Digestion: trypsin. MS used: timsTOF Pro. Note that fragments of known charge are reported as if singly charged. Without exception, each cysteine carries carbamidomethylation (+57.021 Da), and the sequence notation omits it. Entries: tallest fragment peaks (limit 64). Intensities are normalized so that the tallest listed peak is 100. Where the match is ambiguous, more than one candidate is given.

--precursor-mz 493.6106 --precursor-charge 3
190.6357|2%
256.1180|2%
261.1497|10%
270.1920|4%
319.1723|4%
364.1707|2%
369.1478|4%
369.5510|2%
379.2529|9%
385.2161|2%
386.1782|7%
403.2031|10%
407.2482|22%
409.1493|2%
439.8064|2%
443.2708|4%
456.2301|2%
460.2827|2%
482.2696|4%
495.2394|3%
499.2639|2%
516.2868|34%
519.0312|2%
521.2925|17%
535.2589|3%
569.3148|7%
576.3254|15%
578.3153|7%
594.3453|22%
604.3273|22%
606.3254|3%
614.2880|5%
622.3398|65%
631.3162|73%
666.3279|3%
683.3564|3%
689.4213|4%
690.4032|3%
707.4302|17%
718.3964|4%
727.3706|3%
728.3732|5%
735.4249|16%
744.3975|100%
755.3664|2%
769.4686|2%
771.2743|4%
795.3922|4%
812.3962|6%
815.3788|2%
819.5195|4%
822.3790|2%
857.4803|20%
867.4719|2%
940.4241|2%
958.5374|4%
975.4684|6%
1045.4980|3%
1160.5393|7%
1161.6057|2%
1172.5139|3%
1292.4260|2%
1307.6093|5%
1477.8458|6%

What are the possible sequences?
1. RLHNTIIDINNR [confident, 99%]

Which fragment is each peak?
261.1497 -> b4++, 270.1920 -> b2, 379.2529 -> a3, 386.1782 -> y3-NH3, 403.2031 -> y3, 407.2482 -> b3, 482.2696 -> b8++, 499.2639 -> y4-NH3, 516.2868 -> y4, 521.2925 -> b4, 594.3453 -> a5, 604.3273 -> b5-H2O, 614.2880 -> y5-NH3, 622.3398 -> b5, 631.3162 -> y5, 707.4302 -> a6, 718.3964 -> b6-NH3, 727.3706 -> y6-NH3, 735.4249 -> b6, 744.3975 -> y6, 857.4803 -> y7, 958.5374 -> y8

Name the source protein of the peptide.
Structural maintenance of chromosomes protein 4 (Smc4, Q8CG47), residues 884 to 895.